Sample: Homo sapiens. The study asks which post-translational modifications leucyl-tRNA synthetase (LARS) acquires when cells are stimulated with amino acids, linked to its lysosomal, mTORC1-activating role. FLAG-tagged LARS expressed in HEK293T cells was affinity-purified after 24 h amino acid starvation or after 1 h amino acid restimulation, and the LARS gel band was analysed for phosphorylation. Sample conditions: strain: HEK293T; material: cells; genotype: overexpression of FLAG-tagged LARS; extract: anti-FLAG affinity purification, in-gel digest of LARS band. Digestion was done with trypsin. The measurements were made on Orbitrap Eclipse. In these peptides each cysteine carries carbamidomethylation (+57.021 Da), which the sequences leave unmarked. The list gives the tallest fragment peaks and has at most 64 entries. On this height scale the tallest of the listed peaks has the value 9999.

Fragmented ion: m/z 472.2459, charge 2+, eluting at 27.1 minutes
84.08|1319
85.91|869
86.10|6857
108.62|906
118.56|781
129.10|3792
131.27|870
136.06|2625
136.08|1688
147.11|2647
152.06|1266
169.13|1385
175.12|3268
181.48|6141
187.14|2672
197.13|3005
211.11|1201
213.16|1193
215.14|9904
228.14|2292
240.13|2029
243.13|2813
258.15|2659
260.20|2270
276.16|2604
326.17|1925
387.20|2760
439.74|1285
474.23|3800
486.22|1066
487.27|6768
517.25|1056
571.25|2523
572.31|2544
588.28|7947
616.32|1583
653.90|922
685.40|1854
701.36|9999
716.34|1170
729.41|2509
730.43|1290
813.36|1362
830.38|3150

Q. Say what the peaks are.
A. 175.12 (y1 +R); 387.20 (y3 +PD); 474.23 (y4 +S); 588.28 (y5 +N); 701.36 (y6 +L); 243.13 (b2 +EI); 571.25 (y5-NH3); 215.14 (a2); 228.14 (int(LN)); 86.10 (imm L/I)

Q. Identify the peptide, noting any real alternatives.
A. EILNSPDR (99%)

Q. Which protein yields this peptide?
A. 14-3-3 protein epsilon (YWHAE, P62258), residues 183 to 190.